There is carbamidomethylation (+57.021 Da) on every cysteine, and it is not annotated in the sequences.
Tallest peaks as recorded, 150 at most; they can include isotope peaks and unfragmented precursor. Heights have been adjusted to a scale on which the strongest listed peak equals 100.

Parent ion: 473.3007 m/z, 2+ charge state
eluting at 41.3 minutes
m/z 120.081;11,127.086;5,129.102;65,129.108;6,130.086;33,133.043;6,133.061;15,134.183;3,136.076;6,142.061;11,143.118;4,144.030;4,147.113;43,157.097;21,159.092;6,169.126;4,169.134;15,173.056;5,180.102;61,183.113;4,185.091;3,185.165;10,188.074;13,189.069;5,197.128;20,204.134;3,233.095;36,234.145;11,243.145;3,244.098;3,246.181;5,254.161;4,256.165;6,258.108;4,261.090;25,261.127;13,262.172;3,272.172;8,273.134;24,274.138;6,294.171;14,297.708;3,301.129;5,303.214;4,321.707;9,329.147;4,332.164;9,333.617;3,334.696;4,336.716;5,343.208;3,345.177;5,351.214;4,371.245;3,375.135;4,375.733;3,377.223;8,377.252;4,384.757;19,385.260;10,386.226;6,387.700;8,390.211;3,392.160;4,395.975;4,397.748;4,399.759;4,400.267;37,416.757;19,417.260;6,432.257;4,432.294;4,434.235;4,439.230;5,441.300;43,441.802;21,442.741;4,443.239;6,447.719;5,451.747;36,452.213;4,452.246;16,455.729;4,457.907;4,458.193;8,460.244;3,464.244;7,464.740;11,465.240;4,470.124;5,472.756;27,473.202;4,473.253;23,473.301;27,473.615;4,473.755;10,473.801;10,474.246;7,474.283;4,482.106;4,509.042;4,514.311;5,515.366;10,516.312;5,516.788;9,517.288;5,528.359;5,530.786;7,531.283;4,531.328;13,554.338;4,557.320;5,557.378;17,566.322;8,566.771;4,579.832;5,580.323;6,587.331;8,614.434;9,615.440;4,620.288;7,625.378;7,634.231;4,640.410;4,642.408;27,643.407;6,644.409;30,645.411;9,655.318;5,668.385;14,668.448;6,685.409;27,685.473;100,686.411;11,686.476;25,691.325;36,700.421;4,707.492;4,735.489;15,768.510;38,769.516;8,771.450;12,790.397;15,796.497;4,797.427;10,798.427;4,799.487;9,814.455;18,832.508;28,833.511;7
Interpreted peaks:
- y6, 685.473
- y1-H2O, 129.102
- precursor-CH4SO++, 441.300
- y1, 147.113
- y7-CH4SO, 768.510
- y1-NH3, 130.086
- y7, 832.508
- precursor++, 473.301
- y6 13C, 686.476
- precursor-CH4SO++ 13C, 441.802
- b2-CH4SO, 197.128
- y7-CH4SO++, 384.757
- y7++, 416.757
- b7-CH4SO, 735.489
- b5++, 294.171
- b2, 261.127
- y4, 515.366
- precursor++ 13C, 473.801
- y7-CH4SO++ 13C, 385.260
- b3, 332.164
- b7, 799.487
- y5, 614.434
- y7-CH4SO 13C, 769.516
- b5, 587.331
- y7 13C, 833.511
- internal-M[+15.9949]AVR, 474.246
- y6-NH3, 668.448
- y7++ 13C, 417.260
- y2, 246.181
- y5 13C, 615.440
- b6, 700.421
Possible sequences:
* LM[+15.9949]AVRIVK | 0.99
PTMs: oxidation on M2
Molecular formula: C42H80N12O10S
Calculated monoisotopic mass: 944.5841 Da
Intensity explained: 37%
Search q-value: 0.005

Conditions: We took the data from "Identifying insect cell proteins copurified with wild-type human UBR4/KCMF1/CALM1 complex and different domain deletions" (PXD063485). Sample origin: Trichoplusia ni. Sample details: strain: High Five cells; material: purified recombinant human UBR4/KCMF1/CALM1 complex with copurified insect proteins; extract: HisTrap affinity and size-exclusion purification. Proteins were cut into peptides with trypsin. Mass spectrometer: Orbitrap Exploris 480. Fragmentation method: HCD.